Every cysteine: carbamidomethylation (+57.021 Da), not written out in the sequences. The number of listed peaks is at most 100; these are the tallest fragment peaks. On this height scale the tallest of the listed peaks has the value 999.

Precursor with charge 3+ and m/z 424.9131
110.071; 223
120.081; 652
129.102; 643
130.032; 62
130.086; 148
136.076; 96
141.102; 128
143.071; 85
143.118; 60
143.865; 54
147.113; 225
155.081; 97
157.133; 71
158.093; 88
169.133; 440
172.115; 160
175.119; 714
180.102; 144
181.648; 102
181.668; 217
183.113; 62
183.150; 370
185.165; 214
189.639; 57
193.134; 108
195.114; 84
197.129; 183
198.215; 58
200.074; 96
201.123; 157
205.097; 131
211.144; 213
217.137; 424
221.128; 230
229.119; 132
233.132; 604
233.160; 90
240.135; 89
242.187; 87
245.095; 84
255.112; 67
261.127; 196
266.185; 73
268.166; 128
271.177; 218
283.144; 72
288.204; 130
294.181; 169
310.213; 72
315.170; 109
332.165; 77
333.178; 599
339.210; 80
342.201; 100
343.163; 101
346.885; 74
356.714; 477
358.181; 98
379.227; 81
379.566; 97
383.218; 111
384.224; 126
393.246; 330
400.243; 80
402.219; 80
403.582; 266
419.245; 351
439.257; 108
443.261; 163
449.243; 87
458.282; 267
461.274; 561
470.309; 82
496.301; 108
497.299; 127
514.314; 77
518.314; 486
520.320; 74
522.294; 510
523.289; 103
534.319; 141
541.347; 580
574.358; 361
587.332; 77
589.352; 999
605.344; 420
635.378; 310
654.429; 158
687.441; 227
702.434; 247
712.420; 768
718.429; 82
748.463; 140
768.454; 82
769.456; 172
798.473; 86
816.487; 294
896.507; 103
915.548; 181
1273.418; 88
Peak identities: y1-H2O at 129.102; y1-NH3 at 130.086; y1 at 147.113; b2 at 245.095; b3-CH4SO at 294.181; y3-H2O at 315.170; y3 at 333.178; b3 at 358.181; precursor-CH4SO^3 at 403.582; y4-H2O at 443.261; y8^2 at 458.282; y4 at 461.274; b5-CH4SO at 522.294; y5 at 574.358; b6-CH4SO at 635.378; y6 at 687.441; b7-CH4SO at 748.463; y7-H2O at 798.473; y7 at 816.487; y8 at 915.548
Match: M(ox)PLVEIIKGEK, secure, 99%
Modified residues: oxidation on M1; Chemical formula: C57H101N13O17S; Calculated monoisotopic mass: 1271.7159 Da; Error: +1.2 ppm; Intensity explained: 27%; Bonds covered: 8 of 10; Neutral mass: 1271.717 Da
Likely interfering peptide: M(ox)LAVMLR, charge 2, m/z 425.24; its peaks: y1 at 175.119; b2 at 261.127; y2 at 288.204; b3 at 332.165; y3 at 419.245; y4 at 518.314; y5 at 589.352; y6 at 702.434

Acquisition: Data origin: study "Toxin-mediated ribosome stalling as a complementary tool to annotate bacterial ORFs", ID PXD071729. This sample is of Mycobacterium tuberculosis H37Rv origin. The protease here was trypsin. Source instrument: Orbitrap Eclipse.